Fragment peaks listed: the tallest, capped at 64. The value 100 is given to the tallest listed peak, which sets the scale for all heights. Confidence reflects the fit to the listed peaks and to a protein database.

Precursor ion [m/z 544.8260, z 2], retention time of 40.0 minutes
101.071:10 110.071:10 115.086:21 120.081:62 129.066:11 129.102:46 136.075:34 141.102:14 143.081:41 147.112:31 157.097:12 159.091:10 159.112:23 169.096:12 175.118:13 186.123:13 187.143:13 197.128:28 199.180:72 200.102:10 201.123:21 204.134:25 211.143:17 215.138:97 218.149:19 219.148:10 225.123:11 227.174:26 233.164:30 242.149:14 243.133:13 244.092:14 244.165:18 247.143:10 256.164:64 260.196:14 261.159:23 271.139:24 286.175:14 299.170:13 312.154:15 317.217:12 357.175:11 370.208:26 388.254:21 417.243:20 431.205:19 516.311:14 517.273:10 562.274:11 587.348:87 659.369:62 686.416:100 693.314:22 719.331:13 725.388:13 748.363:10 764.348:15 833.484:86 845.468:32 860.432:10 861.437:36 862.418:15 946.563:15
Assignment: AALFVAQAVAK, probability 99%
Mods: none
Calculated mass: 1087.6390 Da
Share of listed intensity explained: 46%
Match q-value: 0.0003
Fragment annotation: immonium Q 101.071, a2 115.086, immonium F 120.081, y1-H2O 129.102, b2 143.081, y1 147.112, y2-NH3 201.123, y2 218.149, int(AVA) 242.149, b3 256.164, int(AQA) 271.139, int(VAQ) 299.170, y3 317.217, int(VAQA) 370.208, y4 388.254, y8++ 417.243, y5 516.311, y6 587.348, y7 686.416, y8 833.484, y9 946.563

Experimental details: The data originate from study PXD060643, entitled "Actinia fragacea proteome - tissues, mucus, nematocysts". The sample is from Actinia fragacea. Digestion enzyme: trypsin. The mass spectrometer used for acquisition was Q Exactive HF.